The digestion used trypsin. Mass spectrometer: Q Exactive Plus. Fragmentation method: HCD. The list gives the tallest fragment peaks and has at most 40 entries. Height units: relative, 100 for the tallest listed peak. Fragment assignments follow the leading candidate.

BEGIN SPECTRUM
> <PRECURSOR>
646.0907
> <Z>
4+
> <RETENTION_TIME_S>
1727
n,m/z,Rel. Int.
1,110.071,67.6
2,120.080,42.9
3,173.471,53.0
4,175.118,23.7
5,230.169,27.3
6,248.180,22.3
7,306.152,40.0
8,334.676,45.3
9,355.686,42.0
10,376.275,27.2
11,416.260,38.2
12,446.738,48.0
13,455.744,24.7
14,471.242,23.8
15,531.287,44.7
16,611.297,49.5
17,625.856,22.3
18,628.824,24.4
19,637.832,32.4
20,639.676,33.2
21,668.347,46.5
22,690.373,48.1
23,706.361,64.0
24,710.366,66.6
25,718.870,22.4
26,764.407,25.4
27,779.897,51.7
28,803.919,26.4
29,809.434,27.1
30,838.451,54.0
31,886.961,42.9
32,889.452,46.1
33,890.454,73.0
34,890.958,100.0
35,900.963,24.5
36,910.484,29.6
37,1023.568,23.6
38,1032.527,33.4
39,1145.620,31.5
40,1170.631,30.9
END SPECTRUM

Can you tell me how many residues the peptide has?
Number of residues: 21.

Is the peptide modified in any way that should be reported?
Yes, the peptide is modified: a TMT 6/10/11-plex tag on the N-terminus.

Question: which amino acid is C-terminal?
R, that is, arginine.

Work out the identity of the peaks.
175.12 [y1], 416.26 [y4], 531.29 [y5], 668.35 [y6], 334.68 [y6^2], 838.45 [y8], 1032.53 [y10], 1145.62 [y11], 637.83 [y12^2], 706.36 [y13^2], 471.24 [y13^3], 779.90 [y14^2], 886.96 [y16^2], 611.30 [b3], 306.15 [b3^2], 710.37 [b4], 355.69 [b4^2], 809.43 [b5], 910.48 [b6], 455.74 [b6^2], 1023.57 [b7], 1170.63 [b8], 718.87 [b10^2], 803.92 [b12^2], 900.96 [b14^2], 764.41 [y7-NH3], 628.82 [y12-H2O^2], 446.74 [b6-H2O^2], 110.07 [immonium H], 120.08 [immonium F], 230.17 [whole tag]

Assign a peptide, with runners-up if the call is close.
#1 [+229.1629]-HDEVVTLFHELGHGIHDLAGR - 0.99